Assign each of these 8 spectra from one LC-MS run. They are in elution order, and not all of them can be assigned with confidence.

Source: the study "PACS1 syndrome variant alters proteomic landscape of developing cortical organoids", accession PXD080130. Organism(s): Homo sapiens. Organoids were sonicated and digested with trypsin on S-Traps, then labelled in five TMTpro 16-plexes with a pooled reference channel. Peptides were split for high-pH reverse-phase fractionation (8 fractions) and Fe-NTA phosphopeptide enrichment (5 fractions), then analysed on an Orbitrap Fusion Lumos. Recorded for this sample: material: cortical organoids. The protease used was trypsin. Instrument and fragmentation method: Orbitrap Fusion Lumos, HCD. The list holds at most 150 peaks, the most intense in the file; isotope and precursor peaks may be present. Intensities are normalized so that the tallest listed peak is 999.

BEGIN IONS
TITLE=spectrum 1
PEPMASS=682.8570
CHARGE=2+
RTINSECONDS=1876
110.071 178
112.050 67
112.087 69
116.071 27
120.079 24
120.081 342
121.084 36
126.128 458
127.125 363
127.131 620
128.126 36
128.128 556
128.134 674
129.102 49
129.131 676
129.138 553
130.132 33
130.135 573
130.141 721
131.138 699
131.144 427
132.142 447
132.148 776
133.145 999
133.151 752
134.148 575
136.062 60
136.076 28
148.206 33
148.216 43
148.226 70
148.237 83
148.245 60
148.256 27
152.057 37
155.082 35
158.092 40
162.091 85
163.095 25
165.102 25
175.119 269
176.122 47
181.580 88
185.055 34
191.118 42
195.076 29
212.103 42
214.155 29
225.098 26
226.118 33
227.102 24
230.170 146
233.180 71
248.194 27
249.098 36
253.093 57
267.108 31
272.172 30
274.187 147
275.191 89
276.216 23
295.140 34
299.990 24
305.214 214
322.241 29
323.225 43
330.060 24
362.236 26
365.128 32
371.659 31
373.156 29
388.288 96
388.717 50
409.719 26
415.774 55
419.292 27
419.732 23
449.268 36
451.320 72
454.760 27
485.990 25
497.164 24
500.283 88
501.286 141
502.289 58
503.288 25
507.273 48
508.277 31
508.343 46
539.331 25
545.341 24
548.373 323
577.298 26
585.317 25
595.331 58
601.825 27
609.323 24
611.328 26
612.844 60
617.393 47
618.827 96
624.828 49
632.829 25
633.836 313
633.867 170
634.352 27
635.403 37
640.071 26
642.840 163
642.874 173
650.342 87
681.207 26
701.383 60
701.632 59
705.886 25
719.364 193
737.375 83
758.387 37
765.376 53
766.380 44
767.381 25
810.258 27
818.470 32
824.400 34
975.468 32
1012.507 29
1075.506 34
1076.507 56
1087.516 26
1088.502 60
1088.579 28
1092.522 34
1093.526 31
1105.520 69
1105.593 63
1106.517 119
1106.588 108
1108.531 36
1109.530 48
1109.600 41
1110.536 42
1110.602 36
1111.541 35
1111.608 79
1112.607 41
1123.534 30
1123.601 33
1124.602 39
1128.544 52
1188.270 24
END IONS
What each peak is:
y1 +K(tmtpro)	451.320
y2 +P	548.373
b1 +(tmtpro)-G	362.236
b2 +S	449.268
b4 +SN	650.342
y3-H3PO4	617.393
y5-H3PO4	818.470
b5-H3PO4	719.364
precursor-H3PO4++	633.867
cleaved tag	305.214
tag reporter	126.128
tag reporter	127.125
tag reporter	127.131
tag reporter	128.126
tag reporter	128.128
tag reporter	128.134
tag reporter	129.131
tag reporter	129.138
tag reporter	130.132
tag reporter	130.135
tag reporter	130.141
tag reporter	131.138
tag reporter	131.144
tag reporter	132.142
tag reporter	132.148
tag reporter	133.145
tag reporter	133.151
tag reporter	134.148
Match: (tmtpro)-GSSNS(ph)PK(tmtpro) - highly likely

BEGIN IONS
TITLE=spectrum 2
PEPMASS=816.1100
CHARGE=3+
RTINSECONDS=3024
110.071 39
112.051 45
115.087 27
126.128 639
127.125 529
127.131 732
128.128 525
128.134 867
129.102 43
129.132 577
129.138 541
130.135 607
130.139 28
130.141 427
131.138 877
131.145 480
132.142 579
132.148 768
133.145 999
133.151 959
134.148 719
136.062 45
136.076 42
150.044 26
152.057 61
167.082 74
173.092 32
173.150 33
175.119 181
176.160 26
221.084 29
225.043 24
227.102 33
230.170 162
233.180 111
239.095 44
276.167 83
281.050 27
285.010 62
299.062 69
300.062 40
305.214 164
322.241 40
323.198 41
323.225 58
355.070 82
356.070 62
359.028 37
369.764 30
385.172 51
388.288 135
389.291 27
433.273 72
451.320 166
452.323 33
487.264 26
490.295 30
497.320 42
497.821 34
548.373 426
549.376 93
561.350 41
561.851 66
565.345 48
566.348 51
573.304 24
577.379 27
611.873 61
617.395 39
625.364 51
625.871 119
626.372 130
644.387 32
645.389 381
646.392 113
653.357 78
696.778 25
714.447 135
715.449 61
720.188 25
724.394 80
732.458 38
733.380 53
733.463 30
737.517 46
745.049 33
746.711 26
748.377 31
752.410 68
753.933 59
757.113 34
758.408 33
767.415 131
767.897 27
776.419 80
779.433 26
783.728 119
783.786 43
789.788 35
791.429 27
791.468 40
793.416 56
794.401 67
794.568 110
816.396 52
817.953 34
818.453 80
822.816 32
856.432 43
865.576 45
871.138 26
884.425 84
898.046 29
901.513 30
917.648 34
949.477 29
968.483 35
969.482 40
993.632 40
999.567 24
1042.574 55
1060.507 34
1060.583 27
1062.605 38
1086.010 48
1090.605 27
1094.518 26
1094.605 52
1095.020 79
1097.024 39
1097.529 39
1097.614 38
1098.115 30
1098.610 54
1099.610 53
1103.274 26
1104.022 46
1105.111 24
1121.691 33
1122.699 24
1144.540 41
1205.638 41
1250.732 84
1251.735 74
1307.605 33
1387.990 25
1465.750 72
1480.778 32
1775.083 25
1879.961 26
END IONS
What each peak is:
y1 +K(tmtpro)	451.320
y2 +P	548.373
b1 +(tmtpro)-K(tmtpro)	737.517
b2 +Q	865.576
b3 +Q	993.632
b3++	497.320
b4 +Q	1121.691
b4++	561.350
b5 +E	1250.732
b5++	625.871
b9++	817.953
y3-H3PO4	617.395
y4-H3PO4	714.447
y8-H3PO4	1098.610
internal EPTG	385.172
cleaved tag	305.214
tag reporter	126.128
tag reporter	127.125
tag reporter	127.131
tag reporter	128.128
tag reporter	128.134
tag reporter	129.132
tag reporter	129.138
tag reporter	130.135
tag reporter	130.139
tag reporter	130.141
tag reporter	131.138
tag reporter	131.145
tag reporter	132.142
tag reporter	132.148
tag reporter	133.145
tag reporter	133.151
tag reporter	134.148
y1 isotope	452.323
b3++ isotope	497.821
y2 isotope	549.376
b5++ isotope	626.372
y4-H3PO4 isotope	715.449
y8-H3PO4 isotope	1099.610
b4 isotope	1122.699
b5 isotope	1251.735
Match: (tmtpro)-K(tmtpro)QQQEPTGEPS(ph)PK(tmtpro) - highly likely

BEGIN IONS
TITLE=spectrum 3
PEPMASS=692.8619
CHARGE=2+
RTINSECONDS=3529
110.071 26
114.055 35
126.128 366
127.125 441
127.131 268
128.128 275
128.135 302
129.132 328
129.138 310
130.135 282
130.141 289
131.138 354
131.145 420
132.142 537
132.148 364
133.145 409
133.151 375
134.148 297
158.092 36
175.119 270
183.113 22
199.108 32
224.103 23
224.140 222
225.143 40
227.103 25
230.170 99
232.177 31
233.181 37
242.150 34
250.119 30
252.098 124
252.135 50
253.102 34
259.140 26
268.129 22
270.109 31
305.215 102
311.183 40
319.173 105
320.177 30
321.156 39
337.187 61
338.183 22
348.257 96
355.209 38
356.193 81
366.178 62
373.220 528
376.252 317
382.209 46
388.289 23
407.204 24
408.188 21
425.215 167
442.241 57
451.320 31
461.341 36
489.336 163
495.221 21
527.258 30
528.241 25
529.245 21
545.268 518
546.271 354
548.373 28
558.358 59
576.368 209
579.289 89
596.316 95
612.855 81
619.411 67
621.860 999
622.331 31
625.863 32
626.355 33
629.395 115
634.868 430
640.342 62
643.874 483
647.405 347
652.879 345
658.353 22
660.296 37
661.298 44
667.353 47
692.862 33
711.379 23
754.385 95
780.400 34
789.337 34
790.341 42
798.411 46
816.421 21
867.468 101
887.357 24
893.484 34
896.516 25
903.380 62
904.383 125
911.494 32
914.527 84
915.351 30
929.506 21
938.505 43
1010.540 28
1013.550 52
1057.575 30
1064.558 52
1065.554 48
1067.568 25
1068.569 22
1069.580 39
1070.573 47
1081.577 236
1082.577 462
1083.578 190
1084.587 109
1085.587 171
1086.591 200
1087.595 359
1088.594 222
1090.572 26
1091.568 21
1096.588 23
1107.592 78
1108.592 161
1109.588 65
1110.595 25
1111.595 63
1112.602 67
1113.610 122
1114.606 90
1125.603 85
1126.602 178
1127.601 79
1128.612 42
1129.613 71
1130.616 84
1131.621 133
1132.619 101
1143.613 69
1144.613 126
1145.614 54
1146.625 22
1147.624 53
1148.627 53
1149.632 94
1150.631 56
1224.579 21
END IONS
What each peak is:
y1 +R	175.119
y3 +PT	373.220
b1 +(tmtpro)-A	376.252
b2 +I	489.336
b3 +S	576.368
b4 +A	647.405
y1-NH3	158.092
y2-NH3	259.140
y3-H2O	355.209
y3-NH3	356.193
y4-H3PO4	442.241
y6-H3PO4	640.342
y7-H3PO4	711.379
y8-H3PO4	798.411
y9-H3PO4	911.494
b3-H2O	558.358
b4-H2O	629.395
b7-H3PO4	914.527
a1	348.257
a2	461.341
a3	548.373
a4	619.411
precursor-H3PO4++	643.874
precursor++	692.862
cleaved tag	305.215
tag reporter	126.128
tag reporter	127.125
tag reporter	127.131
tag reporter	128.128
tag reporter	128.135
tag reporter	129.132
tag reporter	129.138
tag reporter	130.135
tag reporter	130.141
tag reporter	131.138
tag reporter	131.145
tag reporter	132.142
tag reporter	132.148
tag reporter	133.145
tag reporter	133.151
tag reporter	134.148
Match: (tmtpro)-AISAPTS(ph)PTR - highly likely

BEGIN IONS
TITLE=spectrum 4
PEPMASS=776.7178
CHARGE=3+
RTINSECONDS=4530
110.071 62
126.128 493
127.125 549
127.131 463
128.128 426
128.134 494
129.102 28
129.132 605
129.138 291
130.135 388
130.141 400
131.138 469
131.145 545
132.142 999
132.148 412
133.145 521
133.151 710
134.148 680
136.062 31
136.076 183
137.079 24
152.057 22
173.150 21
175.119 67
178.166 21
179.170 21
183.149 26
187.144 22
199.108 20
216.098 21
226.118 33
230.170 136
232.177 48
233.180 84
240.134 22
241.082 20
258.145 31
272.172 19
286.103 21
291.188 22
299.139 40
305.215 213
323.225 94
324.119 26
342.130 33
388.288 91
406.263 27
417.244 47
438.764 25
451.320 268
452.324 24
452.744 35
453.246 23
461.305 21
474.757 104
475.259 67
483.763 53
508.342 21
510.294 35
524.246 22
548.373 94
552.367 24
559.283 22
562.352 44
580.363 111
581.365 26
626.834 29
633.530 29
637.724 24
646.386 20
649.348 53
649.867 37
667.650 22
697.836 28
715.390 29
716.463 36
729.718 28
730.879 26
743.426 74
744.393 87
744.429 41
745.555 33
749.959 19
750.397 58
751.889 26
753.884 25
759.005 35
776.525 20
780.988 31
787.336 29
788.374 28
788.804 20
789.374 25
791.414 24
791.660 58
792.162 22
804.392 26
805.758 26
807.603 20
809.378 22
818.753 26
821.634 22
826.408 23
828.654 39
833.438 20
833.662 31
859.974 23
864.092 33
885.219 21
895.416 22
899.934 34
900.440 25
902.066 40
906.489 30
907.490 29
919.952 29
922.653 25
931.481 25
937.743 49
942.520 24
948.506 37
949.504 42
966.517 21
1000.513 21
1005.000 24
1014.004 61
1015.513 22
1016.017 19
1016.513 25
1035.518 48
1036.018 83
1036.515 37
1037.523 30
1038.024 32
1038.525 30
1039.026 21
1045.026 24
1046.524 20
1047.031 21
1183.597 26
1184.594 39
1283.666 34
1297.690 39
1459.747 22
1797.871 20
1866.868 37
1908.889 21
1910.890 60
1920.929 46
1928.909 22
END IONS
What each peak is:
y1 +K(tmtpro)	451.320
y2 +E	580.363
y3 +Y	743.426
y4 +Y	906.489
y7 +GGY	1183.597
b1 +(tmtpro)-T	406.263
y2-H2O	562.352
b3-NH3	646.386
b5-H3PO4++	417.244
b6-H3PO4	948.506
b6-H3PO4++	474.757
immonium Y	136.076
cleaved tag	305.215
tag reporter	126.128
tag reporter	127.125
tag reporter	127.131
tag reporter	128.128
tag reporter	128.134
tag reporter	129.132
tag reporter	129.138
tag reporter	130.135
tag reporter	130.141
tag reporter	131.138
tag reporter	131.145
tag reporter	132.142
tag reporter	132.148
tag reporter	133.145
tag reporter	133.151
tag reporter	134.148
immonium Y isotope	137.079
y1 isotope	452.324
b6-H3PO4++ isotope	475.259
y2 isotope	581.365
y3 isotope	744.429
y4 isotope	907.490
b6-H3PO4 isotope	949.504
Match: (tmtpro)-TTRTS(ph)DVGGYYYEK(tmtpro) - about even; or (tmtpro)-TT(ph)RTSDVGGYYYEK(tmtpro) - less likely; or (tmtpro)-TTRT(ph)SDVGGYYYEK(tmtpro) - less likely

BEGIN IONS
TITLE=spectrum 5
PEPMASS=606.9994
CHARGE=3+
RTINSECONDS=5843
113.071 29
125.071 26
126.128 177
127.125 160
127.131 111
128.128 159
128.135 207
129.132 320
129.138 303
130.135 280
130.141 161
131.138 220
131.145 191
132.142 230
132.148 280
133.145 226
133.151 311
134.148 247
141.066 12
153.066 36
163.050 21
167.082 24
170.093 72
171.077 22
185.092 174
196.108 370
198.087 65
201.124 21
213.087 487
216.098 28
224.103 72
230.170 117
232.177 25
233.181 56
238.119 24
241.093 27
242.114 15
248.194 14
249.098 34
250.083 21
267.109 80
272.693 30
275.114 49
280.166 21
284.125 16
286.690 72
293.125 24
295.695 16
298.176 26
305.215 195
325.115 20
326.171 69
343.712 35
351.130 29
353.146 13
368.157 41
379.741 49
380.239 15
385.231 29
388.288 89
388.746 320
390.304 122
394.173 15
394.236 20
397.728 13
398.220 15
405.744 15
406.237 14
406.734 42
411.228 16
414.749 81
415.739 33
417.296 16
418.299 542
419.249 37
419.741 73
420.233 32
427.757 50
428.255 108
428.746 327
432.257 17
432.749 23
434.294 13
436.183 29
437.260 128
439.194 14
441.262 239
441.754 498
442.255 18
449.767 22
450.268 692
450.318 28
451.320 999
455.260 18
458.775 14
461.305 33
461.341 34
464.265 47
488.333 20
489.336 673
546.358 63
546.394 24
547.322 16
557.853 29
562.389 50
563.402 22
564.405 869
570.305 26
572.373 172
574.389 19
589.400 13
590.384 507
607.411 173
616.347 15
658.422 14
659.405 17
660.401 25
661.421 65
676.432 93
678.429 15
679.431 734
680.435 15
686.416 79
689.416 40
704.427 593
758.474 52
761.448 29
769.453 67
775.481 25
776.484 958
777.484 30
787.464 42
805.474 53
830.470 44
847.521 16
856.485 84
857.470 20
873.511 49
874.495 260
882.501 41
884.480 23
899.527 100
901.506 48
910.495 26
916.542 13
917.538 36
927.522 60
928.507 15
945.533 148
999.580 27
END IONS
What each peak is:
y1 +K(tmtpro)	451.320
y2 +L	564.405
y3 +D	679.431
y4 +P	776.484
y4++	388.746
y5 +A	847.521
b1 +(tmtpro)-L	418.299
b2 +A	489.336
b3 +T	590.384
b4 +N	704.427
b5 +T	805.474
y1-NH3	434.294
y2-H2O	546.394
y3-H2O	661.421
y4-H2O	758.474
y4-H2O++	379.741
y6-H3PO4	916.542
y6-H3PO4++	458.775
b3-H2O	572.373
b4-H2O	686.416
b5-H2O	787.464
b6-H3PO4	874.495
b7-H3PO4	945.533
a1	390.304
a2	461.341
a3	562.389
a4	676.432
a5	777.484
internal PD-CO	185.092
internal TN-H2O	198.087
internal PD	213.087
internal TN	216.098
internal APD	284.125
internal PDL	326.171
cleaved tag	305.215
tag reporter	126.128
tag reporter	127.125
tag reporter	127.131
tag reporter	128.128
tag reporter	128.135
tag reporter	129.132
tag reporter	129.138
tag reporter	130.135
tag reporter	130.141
tag reporter	131.138
tag reporter	131.145
tag reporter	132.142
tag reporter	132.148
tag reporter	133.145
tag reporter	133.151
tag reporter	134.148
y4-H2O++ isotope	380.239
y3 isotope	680.435
Match: (tmtpro)-LATNTS(ph)APDLK(tmtpro) - highly likely; or (tmtpro)-LATNT(ph)SAPDLK(tmtpro) - less likely

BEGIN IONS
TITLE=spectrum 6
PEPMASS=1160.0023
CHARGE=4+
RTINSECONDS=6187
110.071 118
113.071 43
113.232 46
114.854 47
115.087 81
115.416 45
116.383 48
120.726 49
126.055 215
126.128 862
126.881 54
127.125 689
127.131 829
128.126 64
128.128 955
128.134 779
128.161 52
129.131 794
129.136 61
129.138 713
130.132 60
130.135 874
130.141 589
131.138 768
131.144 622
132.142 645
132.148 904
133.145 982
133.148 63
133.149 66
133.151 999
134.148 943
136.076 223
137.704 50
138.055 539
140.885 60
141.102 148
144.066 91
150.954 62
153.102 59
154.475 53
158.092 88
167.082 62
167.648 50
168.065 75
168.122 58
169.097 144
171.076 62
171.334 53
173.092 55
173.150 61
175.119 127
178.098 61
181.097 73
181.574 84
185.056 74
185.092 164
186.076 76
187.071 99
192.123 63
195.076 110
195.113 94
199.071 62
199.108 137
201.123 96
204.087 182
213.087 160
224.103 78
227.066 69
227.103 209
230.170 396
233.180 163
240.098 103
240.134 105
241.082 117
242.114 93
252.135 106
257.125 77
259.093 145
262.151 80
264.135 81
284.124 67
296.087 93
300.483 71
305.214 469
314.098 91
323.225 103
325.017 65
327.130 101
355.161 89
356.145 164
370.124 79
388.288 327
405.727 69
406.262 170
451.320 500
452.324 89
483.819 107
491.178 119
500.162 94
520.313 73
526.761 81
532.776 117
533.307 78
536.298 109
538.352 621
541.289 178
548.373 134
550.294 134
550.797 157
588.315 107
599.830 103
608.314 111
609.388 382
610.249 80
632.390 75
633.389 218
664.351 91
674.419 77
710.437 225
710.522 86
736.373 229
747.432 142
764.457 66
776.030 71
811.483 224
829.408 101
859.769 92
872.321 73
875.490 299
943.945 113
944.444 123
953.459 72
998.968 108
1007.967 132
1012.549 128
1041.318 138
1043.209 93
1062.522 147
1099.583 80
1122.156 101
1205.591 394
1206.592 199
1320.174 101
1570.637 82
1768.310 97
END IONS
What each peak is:
y1 +K(tmtpro)	451.320
y2 +S	538.352
y3 +A	609.388
y4 +T	710.437
y5 +T	811.483
b1 +(tmtpro)-T	406.262
b3 +IN	633.389
b4 +N	747.432
b5 +Q	875.490
b6 +H	1012.549
b7 +S	1099.583
b7++	550.294
b8++ +V	599.830
b9++ +E	664.351
b12++ +SQD	829.408
b14++ +ND	943.945
b15++ +Q	1007.967
b7-H2O++	541.289
b15-H2O++	998.968
internal PDYD	491.178
immonium H	110.071
immonium Y	136.076
cleaved tag	305.214
tag reporter	126.128
tag reporter	127.125
tag reporter	127.131
tag reporter	128.126
tag reporter	128.128
tag reporter	128.134
tag reporter	129.131
tag reporter	129.136
tag reporter	129.138
tag reporter	130.132
tag reporter	130.135
tag reporter	130.141
tag reporter	131.138
tag reporter	131.144
tag reporter	132.142
tag reporter	132.148
tag reporter	133.145
tag reporter	133.148
tag reporter	133.149
tag reporter	133.151
tag reporter	134.148
y1 isotope	452.324
b7++ isotope	550.797
b14++ isotope	944.444
Match: (tmtpro)-TINNQHSVESQDNDQPDYDS(ph)VAS(ph)DEDTDLETTASK(tmtpro) - less likely; or (tmtpro)-TINNQHSVESQDNDQPDYDS(ph)VASDEDT(ph)DLETTASK(tmtpro) - less likely; or (tmtpro)-TINNQHSVESQDNDQPDYDSVAS(ph)DEDT(ph)DLETTASK(tmtpro) - less likely; or (tmtpro)-TINNQHSVESQDNDQPDY(ph)DS(ph)VASDEDTDLETTASK(tmtpro) - less likely

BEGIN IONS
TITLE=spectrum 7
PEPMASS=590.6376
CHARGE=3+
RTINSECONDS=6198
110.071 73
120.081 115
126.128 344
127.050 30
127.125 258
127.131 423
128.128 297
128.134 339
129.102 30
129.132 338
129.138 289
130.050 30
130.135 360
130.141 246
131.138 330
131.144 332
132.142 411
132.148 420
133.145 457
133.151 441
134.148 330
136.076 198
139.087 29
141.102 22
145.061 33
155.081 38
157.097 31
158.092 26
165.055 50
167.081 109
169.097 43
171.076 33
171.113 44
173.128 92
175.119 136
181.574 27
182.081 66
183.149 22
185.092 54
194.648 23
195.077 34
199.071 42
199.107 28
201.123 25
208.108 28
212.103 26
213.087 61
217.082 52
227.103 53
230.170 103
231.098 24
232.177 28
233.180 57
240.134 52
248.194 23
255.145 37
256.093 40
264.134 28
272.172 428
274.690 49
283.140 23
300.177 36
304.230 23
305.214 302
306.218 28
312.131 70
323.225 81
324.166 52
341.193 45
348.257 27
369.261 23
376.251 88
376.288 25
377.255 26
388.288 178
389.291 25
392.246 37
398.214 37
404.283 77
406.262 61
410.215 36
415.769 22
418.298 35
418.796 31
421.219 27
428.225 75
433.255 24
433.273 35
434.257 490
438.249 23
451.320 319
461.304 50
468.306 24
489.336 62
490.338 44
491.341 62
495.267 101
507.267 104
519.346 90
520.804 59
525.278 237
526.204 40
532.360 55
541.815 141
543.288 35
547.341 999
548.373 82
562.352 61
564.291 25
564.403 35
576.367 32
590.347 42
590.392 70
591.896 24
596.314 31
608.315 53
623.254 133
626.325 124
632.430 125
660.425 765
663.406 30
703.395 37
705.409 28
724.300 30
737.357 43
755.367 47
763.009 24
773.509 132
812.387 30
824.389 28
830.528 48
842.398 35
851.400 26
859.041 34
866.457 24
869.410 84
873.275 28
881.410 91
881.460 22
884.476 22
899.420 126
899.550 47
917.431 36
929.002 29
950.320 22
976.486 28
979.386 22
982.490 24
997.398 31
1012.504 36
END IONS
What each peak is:
y1 +R	175.119
y2 +P	272.172
y4 +SS(ph)	526.204
y5 +P	623.254
y5++	312.131
y6 +T	724.300
y9 +GSE	997.398
b1 +(tmtpro)-E	434.257
b2 +L	547.341
b3 +I	660.425
b4 +L	773.509
b5 +G	830.528
y1-NH3	158.092
y2-NH3	255.145
y3-H3PO4	341.193
y4-H3PO4	428.225
y5-H3PO4	525.278
y6-H3PO4	626.325
y7-H3PO4	755.367
y8-H3PO4	842.398
y9-H3PO4	899.420
y9-H2O	979.386
y10-H3PO4	1012.504
b6-H2O	899.550
a1	406.262
a2	519.346
a3	632.430
internal GS-H2O	127.050
internal GS	145.061
internal PS-CO	157.097
internal PS-H2O	167.081
internal LG	171.113
internal PS	185.092
internal SE-H2O	199.071
internal TP	199.107
internal ET-H2O	213.087
internal SE	217.082
internal ET	231.098
cleaved tag	305.214
tag reporter	126.128
tag reporter	127.125
tag reporter	127.131
tag reporter	128.128
tag reporter	128.134
tag reporter	129.132
tag reporter	129.138
tag reporter	130.135
tag reporter	130.141
tag reporter	131.138
tag reporter	131.144
tag reporter	132.142
tag reporter	132.148
tag reporter	133.145
tag reporter	133.151
tag reporter	134.148
cleaved tag isotope	306.218
Match: (tmtpro)-ELILGSETPSS(ph)PR - almost certain

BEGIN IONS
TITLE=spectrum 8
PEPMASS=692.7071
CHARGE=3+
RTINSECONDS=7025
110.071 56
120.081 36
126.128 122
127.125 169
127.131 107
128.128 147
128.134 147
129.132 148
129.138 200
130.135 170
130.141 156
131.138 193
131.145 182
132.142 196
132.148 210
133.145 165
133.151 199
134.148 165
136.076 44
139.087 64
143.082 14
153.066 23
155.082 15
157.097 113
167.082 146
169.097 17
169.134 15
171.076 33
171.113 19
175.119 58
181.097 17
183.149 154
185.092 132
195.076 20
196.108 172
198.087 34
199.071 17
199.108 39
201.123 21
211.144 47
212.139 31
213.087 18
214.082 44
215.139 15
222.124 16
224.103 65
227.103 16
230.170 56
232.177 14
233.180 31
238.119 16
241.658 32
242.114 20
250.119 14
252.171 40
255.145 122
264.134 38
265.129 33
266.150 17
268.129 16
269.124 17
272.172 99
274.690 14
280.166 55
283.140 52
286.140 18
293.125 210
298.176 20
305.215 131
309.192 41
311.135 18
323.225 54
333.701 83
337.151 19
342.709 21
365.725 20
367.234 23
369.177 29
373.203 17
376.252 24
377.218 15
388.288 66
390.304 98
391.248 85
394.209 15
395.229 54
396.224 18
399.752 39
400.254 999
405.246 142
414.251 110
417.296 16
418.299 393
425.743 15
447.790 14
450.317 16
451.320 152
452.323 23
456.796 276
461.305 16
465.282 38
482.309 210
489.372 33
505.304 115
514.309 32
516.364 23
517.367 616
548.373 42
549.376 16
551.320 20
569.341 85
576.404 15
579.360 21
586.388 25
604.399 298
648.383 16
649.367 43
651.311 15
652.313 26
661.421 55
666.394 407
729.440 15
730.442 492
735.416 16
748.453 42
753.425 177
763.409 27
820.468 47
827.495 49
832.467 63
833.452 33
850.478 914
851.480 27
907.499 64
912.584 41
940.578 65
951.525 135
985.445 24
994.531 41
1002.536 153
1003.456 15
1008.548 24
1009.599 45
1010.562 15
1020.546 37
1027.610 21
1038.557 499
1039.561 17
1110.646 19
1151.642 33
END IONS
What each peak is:
y1 +R	175.119
y2 +P	272.172
y4 +PL	482.309
y4++	241.658
y5 +S	569.341
y6 +P	666.394
y6++	333.701
y7 +S	753.425
y7++	377.218
y8 +P	850.478
y8++	425.743
y9 +T	951.525
y11 +IS	1151.642
b1 +(tmtpro)-I	418.299
b2 +V	517.367
b3 +S	604.399
b4 +G	661.421
b7 +S(ph)PI	1038.557
y2-NH3	255.145
y4-NH3	465.282
y6-H2O	648.383
y6-NH3	649.367
y7-H2O	735.416
y8-H2O	832.467
y8-NH3	833.452
b3-H2O	586.388
b5-H3PO4	730.442
b6-H3PO4	827.495
b7-H3PO4	940.578
b7-H2O	1020.546
b8-H3PO4	1027.610
a1	390.304
a2	489.372
a3	576.404
a7	1010.562
internal PS-CO	157.097
internal PS-H2O	167.082
internal TP-CO	171.113
internal TP-H2O	181.097
internal PI-CO	183.149
internal PS	185.092
internal TP	199.108
internal IS	201.123
internal PI	211.144
internal STP-H2O	268.129
internal PIS-H2O	280.166
internal STP	286.140
internal PIS	298.176
internal PSPS	369.177
internal PSPL	395.229
cleaved tag	305.215
tag reporter	126.128
tag reporter	127.125
tag reporter	127.131
tag reporter	128.128
tag reporter	128.134
tag reporter	129.132
tag reporter	129.138
tag reporter	130.135
tag reporter	130.141
tag reporter	131.138
tag reporter	131.145
tag reporter	132.142
tag reporter	132.148
tag reporter	133.145
tag reporter	133.151
tag reporter	134.148
y8 isotope	851.480
b7 isotope	1039.561
Match: (tmtpro)-IVSGS(ph)PISTPSPSPLPR - almost certain